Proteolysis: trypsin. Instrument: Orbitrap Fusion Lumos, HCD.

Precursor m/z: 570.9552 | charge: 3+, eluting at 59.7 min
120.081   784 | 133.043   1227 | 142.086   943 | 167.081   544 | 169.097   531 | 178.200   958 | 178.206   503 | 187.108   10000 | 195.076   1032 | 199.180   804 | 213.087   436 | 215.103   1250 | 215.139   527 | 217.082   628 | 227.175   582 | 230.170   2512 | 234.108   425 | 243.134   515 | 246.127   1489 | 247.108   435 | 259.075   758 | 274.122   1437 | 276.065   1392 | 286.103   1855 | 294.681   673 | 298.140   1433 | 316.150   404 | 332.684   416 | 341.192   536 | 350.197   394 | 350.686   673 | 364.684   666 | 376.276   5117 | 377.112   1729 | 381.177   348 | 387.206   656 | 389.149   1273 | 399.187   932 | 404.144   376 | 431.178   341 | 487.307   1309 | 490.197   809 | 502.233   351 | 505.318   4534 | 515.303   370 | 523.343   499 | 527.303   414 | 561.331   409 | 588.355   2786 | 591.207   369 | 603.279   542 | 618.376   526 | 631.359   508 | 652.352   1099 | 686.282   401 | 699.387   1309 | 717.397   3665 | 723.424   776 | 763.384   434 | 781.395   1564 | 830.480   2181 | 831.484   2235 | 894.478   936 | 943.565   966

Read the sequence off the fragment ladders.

The precursor is at m/z 570.9552, its charge is 3+, and its neutral mass is 1709.844 Da.

For the y series, read from the C-terminus and start from water plus a proton (19.018):
y1 376.276: +357.258 = K(+229.16)
y2 505.318: +129.042 = E
y3 652.352: +147.034 = M(+15.99)
y4 781.395: +129.043 = E
y5 894.478: +113.083 = L/I
Remaining mass between the last y ion and MH+: 816.37 = residues left unassigned

b ions, from the N-terminus, starting at a proton (1.007):
b2 215.103: +214.096 = a gap (could be D + V, in either order)
b3 316.150: +101.047 = T
b4 431.178: +115.028 = D
b5 591.207: +160.029 = C(+57.02)

Between the cleavages of b 591.207 and y 894.478, by the precursor mass: 226.17 = possibly L/I + L/I

Together the steps give (214.096 Da)TDC(cam)(226.17 Da)LEM(ox)EK(tmt), with each open stretch written as its mass. Each L may be isoleucine.

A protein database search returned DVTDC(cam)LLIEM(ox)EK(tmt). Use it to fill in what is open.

The gap of 214.096 is DV, calculated 214.095.
The gap of 226.17 is LL, calculated 226.168.
Calculated mass 1709.842 Da; observed 1709.844 Da.

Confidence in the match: confident
Ions assigned: 376.276 y1 +K(tmt), 505.318 y2 +E, 652.352 y3 +M(ox), 781.395 y4 +E, 894.478 y5 +I, 215.103 b2 +DV, 316.150 b3 +T, 431.178 b4 +D, 591.207 b5 +C(cam), 487.307 y2-H2O, 588.355 y3-CH4SO, 717.397 y4-CH4SO, 763.384 y4-H2O, 830.480 y5-CH4SO, 943.565 y6-CH4SO, 298.140 b3-H2O, 686.282 b6-H2O, 187.108 a2, 377.112 internal-TDC(cam), 387.206 internal-C(cam)LL, 389.149 internal-DC(cam)L, 490.197 internal-TDC(cam)L, 502.233 internal-DC(cam)LL, 133.043 Imm-C(cam), 230.170 whole tag, 831.484 y5-CH4SO M+1